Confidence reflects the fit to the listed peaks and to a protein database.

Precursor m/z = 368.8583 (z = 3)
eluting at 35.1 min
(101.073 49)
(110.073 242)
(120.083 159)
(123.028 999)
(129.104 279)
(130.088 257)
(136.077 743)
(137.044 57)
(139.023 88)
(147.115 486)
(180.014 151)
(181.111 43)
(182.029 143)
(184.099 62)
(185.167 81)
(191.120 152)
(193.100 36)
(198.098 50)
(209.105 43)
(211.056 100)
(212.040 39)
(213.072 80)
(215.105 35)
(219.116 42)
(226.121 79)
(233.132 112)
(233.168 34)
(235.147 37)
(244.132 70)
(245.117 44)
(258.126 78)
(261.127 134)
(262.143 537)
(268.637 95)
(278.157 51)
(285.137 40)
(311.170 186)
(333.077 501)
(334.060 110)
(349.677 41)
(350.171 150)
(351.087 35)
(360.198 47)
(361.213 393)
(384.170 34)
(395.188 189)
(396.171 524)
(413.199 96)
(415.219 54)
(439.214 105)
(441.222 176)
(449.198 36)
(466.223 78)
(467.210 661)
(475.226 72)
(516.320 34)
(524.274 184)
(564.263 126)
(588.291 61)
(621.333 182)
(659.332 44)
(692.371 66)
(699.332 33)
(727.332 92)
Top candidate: QFHAPYVDK [very high, 99%]
Molecular formula: C52H73N13O14
Calculated mass: 1103.5400 Da
Measured neutral mass: 1103.553 Da
Residues the ladder does not order: Q1-F2
Peak assignments: {"a1": 101.073, "immonium H": 110.073, "immonium F": 120.083, "y1-18": 129.104, "y1-17": 130.088, "immonium Y": 136.077, "y1": 147.115, "y3^2+": 181.111, "b3-18^2+": 198.098, "internal-HA": 209.105, "internal-VD": 215.105, "internal-PY-28": 233.132, "y2-18": 244.132, "y2-17": 245.117, "b2-18": 258.126, "internal-PY": 261.127, "y2": 262.143, "internal-FH": 285.137, "y5^2+": 311.170, "internal-PYV": 360.198, "y3": 361.213, "b3-18": 395.188, "b3-17": 396.171, "b3": 413.199, "y7^2+": 415.219, "b4-18": 466.223, "b4-17": 467.210, "internal-PYVD": 475.226, "y4": 524.274, "b5-17": 564.263, "y5": 621.333, "y6": 692.371, "b6-17": 727.332}

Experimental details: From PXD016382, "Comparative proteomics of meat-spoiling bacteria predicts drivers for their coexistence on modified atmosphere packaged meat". The sample: material: bacterial cells; medium: meat simulation medium; time: exponential growth phase. Protease used: trypsin. The instrument was Q Exactive HF-X, and the fragmentation method was HCD.